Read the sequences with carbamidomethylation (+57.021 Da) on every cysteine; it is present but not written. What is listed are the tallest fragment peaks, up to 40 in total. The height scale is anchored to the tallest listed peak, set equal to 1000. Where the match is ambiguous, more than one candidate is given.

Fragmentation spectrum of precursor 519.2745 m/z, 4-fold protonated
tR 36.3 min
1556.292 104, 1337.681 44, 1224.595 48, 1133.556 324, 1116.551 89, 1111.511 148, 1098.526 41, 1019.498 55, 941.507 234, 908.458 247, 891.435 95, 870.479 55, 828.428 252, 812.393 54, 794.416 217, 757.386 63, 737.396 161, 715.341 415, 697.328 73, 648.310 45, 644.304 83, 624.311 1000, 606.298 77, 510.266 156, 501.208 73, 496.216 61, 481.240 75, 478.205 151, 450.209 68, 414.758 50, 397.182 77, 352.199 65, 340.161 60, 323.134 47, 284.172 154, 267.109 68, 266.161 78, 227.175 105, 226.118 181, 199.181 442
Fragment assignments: y2 +HK at 284.172, y4 +PE at 510.266, y6 +GG at 624.311, y7 +L at 737.396, y8 +G at 794.416, y9 +N at 908.458, y11 +PQ at 1133.556, b2 +II at 227.175, b7 at 870.479, b8 +A at 941.507, b12 at 1337.681, y2-H2O at 266.161, y6-H2O at 606.298, y9-NH3 at 891.435, y10-NH3 at 1019.498, y11-NH3 at 1116.551, a2 at 199.181, internal-PQ at 226.118, internal-HE at 267.109, internal-PQN at 340.161, internal-TLH at 352.199, internal-PQNG at 397.182, internal-TLHE at 481.240, internal-HEYA at 501.208
Rank 1: IITLHEYAPQNGLGGPEHK (confidence 0.99)
Mods: none
Elemental formula: C93H144N26O28
Theoretical neutral mass: 2073.0643 Da
Precursor mass error: +2.2 ppm
Explained intensity: 71%
From protein: AB hydrolase-1 domain-containing protein (SMACR_00027, A0A8S8ZHJ3)
Residues: 317-335
Measured neutral mass: 2073.069 Da

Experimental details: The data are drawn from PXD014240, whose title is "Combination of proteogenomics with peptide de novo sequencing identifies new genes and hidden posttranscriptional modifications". The sample under study is from Sordaria macrospora. Recorded for this sample: strain: R19027 (wild type); genotype: wild type; genome: PRJNA391581; material: mycelium; time: 7 days; medium: BMM liquid medium; method: trypsin digestion, pH 8. The proteins underwent trypsin digestion.